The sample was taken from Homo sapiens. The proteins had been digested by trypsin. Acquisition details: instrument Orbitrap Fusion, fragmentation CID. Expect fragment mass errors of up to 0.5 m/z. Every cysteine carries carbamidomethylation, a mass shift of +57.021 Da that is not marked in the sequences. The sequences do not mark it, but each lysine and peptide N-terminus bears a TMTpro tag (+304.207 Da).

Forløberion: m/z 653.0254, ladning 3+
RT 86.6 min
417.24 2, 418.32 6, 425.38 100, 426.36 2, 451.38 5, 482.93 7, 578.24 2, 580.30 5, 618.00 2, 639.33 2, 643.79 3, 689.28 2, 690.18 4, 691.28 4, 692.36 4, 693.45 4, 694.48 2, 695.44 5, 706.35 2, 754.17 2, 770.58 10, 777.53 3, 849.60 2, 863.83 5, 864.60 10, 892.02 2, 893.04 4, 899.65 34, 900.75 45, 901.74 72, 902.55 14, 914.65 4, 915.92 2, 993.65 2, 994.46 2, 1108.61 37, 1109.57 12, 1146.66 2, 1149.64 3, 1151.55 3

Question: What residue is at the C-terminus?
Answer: Lysine [K].

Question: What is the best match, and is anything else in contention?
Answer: LCAGASEDIREK
Posterior probability: 0.99

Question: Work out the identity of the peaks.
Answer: {"451.38": "y1", "580.30": "y2", "849.60": "y4", "425.38": "y4(2+)", "482.93": "y5(2+)", "770.58": "y11(2+)", "418.32": "b1", "777.53": "b5", "864.60": "b6", "993.65": "b7", "1108.61": "b8", "754.17": "b11(2+)", "1109.57": "b8 13C"}

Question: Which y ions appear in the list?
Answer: y1, y2, y4, y5 and y11.

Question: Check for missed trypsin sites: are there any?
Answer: Yes, 1: after R10.

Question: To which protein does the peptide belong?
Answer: Unconventional myosin-VI (MYO6, Q9UM54), residues 251 to 262.

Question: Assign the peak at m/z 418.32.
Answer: At m/z 418.32: b1, corresponding to the first residue (L), charge 1+.